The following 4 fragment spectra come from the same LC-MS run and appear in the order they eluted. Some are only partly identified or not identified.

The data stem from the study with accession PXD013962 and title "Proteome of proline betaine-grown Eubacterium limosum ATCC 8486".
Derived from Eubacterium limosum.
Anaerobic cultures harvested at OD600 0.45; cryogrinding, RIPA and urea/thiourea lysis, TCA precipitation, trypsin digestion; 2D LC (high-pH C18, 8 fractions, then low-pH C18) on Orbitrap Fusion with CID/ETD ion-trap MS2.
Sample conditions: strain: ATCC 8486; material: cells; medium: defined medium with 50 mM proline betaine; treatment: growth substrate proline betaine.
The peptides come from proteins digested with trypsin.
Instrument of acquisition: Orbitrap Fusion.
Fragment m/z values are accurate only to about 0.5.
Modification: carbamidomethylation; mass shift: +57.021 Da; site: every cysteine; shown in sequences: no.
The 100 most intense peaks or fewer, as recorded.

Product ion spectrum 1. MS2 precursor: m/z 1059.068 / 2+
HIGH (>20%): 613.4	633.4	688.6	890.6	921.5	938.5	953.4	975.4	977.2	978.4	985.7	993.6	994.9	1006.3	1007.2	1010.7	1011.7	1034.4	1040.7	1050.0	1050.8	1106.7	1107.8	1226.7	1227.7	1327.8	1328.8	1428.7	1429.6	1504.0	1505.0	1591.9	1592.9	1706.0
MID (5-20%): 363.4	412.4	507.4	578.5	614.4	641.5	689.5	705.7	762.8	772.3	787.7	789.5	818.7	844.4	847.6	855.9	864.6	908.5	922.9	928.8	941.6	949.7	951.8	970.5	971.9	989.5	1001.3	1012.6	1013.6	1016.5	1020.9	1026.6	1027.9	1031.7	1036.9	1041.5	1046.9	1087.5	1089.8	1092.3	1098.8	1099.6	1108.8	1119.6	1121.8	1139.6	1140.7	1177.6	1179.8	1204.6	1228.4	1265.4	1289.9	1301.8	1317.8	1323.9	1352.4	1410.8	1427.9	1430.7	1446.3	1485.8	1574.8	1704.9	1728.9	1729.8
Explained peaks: 412.4 b4+ | 507.4 b5-H2O+ | 613.4 y5+ | 614.4 y5+ M+1 | 688.6 b6+ | 789.5 b7+ | 864.6 b16++ | 890.6 b8+ | 938.5 y17++ | 949.7 a9+ | 985.7 b18++ or y18-H2O++ | 993.6 y9-NH3+ | 994.9 y18++ | 1010.7 y9+ | 1011.7 y9+ M+1 | 1050.0 p-H2O++ | 1106.7 b10+ | 1107.8 b10+ M+1 | 1139.6 y10+ | 1226.7 y11+ | 1227.7 y11+ M+1 | 1289.9 a12+ | 1317.8 b12+ | 1327.8 y12+ | 1328.8 y12+ M+1 | 1410.8 y13-H2O+ | 1428.7 y13+ | 1485.8 b14-H2O+ | 1504.0 b14+ | 1574.8 y14-NH3+ | 1591.9 y14+ | 1592.9 y14+ M+1 | 1704.9 y15+
First choice: KIGILYTTSEPNSVSHLEK at M+1
Confidence: firm, 98%
Cleavages seen: 12 of 18

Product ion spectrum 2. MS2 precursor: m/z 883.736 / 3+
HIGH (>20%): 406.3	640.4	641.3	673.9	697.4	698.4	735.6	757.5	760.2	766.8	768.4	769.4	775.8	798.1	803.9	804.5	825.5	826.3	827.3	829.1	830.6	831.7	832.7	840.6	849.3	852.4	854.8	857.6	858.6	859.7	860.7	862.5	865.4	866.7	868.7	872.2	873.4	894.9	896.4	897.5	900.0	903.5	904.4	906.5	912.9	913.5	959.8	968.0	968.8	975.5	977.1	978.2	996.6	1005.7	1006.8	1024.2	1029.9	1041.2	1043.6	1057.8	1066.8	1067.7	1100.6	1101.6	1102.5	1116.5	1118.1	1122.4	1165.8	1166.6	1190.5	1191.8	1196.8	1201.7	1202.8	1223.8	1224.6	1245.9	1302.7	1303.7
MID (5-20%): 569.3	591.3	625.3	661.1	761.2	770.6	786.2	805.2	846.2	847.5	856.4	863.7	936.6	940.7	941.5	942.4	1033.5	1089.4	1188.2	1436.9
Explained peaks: 406.3 y4+ | 569.3 y5+ | 640.4 y6+ | 697.4 y7+ | 698.4 y7+ M+1 | 768.4 y8+ | 803.9 b15++ | 825.5 y9+ | 846.2 y17++ | 862.5 b8+ | 863.7 b8+ M+1 | 896.4 y10+ | 897.5 y10+ M+1 | 912.9 b17++ | 941.5 b18++ or b9-H2O+ | 968.0 b19-H2O++ | 977.1 b19++ | 1005.7 b20++ | 1041.2 b21++ | 1043.6 y11+ | 1100.6 y12+ | 1101.6 y12+ M+1 | 1116.5 y22++ | 1196.8 y23++ | 1201.7 y13+ | 1202.8 y13+ M+1 | 1223.8 b24++ | 1302.7 y14+ | 1303.7 y14+ M+1
First choice: TGVCVGCKPCN(+0.98)ITTGFAGAGAYSDGK
Confidence: fair, 75%
Other possibilities: TGVCVGCKPCNITTGFAGAGAYSDGK at M+1 (speculative, 15%)
The 1 Da shift has two readings: isotope or deamidation.

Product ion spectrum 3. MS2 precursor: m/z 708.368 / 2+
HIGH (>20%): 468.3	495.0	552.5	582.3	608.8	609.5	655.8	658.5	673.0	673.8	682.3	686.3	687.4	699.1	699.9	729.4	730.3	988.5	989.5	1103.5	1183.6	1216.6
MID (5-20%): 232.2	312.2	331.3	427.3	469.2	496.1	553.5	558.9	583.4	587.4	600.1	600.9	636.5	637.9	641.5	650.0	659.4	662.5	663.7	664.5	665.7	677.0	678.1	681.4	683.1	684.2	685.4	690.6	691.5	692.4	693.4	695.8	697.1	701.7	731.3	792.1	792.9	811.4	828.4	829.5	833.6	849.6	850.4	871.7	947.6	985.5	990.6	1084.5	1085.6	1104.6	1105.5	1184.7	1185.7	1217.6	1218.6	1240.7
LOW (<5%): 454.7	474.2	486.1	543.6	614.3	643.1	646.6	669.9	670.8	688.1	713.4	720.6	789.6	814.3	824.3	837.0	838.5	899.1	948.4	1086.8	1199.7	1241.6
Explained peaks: 232.2 y2+ | 312.2 b3+ | 331.3 y3+ | 427.3 b4+ | 468.3 y4+ | 469.2 y4+ M+1 | 495.0 y8++ | 552.5 y9++ | 582.3 y5+ | 583.4 y5+ M+1 | 587.4 b5+ | 608.8 y10++ | 686.3 b6+ | 699.1 p-H2O++ | 729.4 y6+ | 730.3 y6+ M+1 | 828.4 y7+ | 833.6 b7+ | 947.6 b8+ | 988.5 y8+ | 989.5 y8+ M+1 | 1084.5 b9+ | 1085.6 b9+ M+1 | 1103.5 y9+ | 1104.6 y9+ M+1 | 1183.6 b10+ | 1184.7 b10+ M+1 | 1216.6 y10+ | 1217.6 y10+ M+1 | 1240.7 b11+ | 1241.6 b11+ M+1
First choice: VVLDCVFNHVGR at M+1
Confidence: firm, 99%
Cleavages seen: 10 of 11

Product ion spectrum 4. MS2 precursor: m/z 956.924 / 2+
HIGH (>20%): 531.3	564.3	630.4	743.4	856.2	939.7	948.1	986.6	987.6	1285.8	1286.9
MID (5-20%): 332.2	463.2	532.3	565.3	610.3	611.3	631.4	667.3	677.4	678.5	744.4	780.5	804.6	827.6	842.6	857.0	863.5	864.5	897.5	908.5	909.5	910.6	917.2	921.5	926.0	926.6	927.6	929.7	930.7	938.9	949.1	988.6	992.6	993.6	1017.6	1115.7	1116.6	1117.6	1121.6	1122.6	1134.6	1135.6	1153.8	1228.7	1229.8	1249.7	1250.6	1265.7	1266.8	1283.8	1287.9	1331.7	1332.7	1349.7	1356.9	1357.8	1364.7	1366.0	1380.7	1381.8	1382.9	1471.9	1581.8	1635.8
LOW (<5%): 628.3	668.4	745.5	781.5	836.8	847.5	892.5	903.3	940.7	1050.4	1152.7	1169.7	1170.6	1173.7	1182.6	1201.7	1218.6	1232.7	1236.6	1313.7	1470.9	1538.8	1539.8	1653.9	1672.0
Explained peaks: 332.2 y4+ | 463.2 y5+ | 564.3 y6+ | 565.3 y6+ M+1 | 677.4 y7+ | 678.5 y7+ M+1 | 827.6 y15++ | 856.2 y16++ | 863.5 y8+ | 864.5 y8+ M+1 | 903.3 b9-H2O+ | 921.5 b9+ | 948.1 p-H2O++ | 992.6 y9+ | 993.6 y9+ M+1 | 1050.4 b10+ | 1121.6 y10+ | 1122.6 y10+ M+1 | 1218.6 b11-H2O+ | 1232.7 y11-NH3+ | 1236.6 b11+ | 1249.7 y11+ | 1250.6 y11+ M+1 | 1331.7 b12-H2O+ | 1349.7 b12+ | 1380.7 y12+ | 1538.8 y14+ | 1539.8 y14+ M+1 | 1581.8 b14+ | 1653.9 y15+
First choice: TTGN(+0.98)GTMQEEWLTMAGGK
Confidence: tentative, 55%
Other possibilities: TTGNGTMQ(+0.98)EEWLTMAGGK (speculative, 30%)
These differ only in where the modification sits.